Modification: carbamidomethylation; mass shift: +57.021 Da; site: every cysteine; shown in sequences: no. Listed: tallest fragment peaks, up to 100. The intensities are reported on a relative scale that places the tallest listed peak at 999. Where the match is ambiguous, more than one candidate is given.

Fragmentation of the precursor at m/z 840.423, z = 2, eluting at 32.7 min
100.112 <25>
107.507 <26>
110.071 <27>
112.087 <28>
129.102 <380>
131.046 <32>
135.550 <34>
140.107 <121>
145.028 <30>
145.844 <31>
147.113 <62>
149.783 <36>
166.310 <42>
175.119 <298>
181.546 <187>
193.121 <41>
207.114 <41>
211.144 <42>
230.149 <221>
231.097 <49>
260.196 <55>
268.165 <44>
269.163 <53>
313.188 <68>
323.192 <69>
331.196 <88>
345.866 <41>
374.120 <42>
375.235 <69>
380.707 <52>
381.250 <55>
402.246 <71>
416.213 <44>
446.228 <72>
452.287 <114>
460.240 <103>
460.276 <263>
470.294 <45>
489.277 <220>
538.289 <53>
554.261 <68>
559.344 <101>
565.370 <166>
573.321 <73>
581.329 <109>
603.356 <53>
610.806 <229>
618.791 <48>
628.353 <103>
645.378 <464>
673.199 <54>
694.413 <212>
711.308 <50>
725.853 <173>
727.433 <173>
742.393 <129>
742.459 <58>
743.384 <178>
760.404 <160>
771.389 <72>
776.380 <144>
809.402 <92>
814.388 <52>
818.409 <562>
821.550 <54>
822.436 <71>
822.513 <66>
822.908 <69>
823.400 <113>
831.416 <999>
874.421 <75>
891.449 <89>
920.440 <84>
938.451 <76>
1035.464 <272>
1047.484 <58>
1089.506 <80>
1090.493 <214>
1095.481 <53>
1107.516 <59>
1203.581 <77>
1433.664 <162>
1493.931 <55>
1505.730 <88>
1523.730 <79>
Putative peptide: TKTEISEMN[Deamidated]RNISR
Chance of being right: 98%
Close rivals: none close
PTMs: deamidation on N9 | Formula: C67H118N22O26S | Theoretical neutral mass: 1678.8308 Da | Intensity explained: 52% | Backbone bonds with an ion: 10 of 13 | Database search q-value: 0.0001 | Protein's organism: Homo sapiens
Fragment assignments:
mz,ion
831.416,parent-H2O^2
645.378,y5
175.119,y1
1035.464,b9
610.806,y10^2
230.149,b2
489.277,y4
1090.493,y9-NH3
743.384,y6-NH3
725.853,y12^2
1433.664,y12-NH3
760.404,y6
742.393,y6-H2O
628.353,y5-NH3
460.240,b4
891.449,y7
331.196,b3
1505.730,b13
920.440,b8
1089.506,y9-H2O
1203.581,y10-NH3
874.421,y7-NH3
573.321,b5
446.228,y7^2
771.389,b7-H2O
375.235,y3
313.188,b3-H2O
554.261,y9^2
1107.516,y9
231.097,int(TE)
112.087,immonium R-NH3

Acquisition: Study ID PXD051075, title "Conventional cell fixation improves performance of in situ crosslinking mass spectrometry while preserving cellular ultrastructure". The study covers Escherichia coli and Homo sapiens. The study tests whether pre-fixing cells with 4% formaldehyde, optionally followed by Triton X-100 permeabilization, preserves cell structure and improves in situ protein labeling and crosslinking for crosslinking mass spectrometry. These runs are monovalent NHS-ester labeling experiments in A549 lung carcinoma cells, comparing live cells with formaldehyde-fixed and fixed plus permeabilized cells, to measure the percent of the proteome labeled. Sample details: strain: A549; material: cells; treatment: no fixation; dose: 1 mM labeling reagent; time: 30 min labeling; medium: Ham's F-12K with 10% FBS. The proteins had been digested by trypsin. Recorded with HCD fragmentation (instrument: Orbitrap Eclipse).